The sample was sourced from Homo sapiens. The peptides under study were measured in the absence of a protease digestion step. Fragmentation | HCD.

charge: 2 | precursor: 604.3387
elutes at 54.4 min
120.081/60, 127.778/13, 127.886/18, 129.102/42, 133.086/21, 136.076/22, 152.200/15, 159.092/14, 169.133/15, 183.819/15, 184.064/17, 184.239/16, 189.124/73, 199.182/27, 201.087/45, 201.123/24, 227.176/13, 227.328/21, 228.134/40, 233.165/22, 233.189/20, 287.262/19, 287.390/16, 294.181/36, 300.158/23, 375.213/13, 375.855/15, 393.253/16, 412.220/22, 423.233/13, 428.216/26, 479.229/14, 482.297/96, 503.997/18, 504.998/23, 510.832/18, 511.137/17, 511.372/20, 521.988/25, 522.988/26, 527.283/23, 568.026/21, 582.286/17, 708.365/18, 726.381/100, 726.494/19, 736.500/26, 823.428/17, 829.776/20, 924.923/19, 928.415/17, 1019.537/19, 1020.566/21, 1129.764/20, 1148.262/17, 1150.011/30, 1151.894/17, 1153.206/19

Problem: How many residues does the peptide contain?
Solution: A total of 12 residues.

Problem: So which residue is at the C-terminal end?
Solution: A, alanine.

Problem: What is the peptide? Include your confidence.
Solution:
1. AEVQVQAPPVVA | almost certain

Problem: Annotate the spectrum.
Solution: [(726.381, "b(7)+"), (482.297, "y(5)+"), (189.124, "y(2)+"), (201.087, "b(2)+"), (294.181, "int. PPV"), (428.216, "b(4)+"), (300.158, "b(3)+"), (527.283, "b(5)+"), (708.365, "b(7)-H2O+"), (823.428, "b(8)+"), (393.253, "int. PPVV")]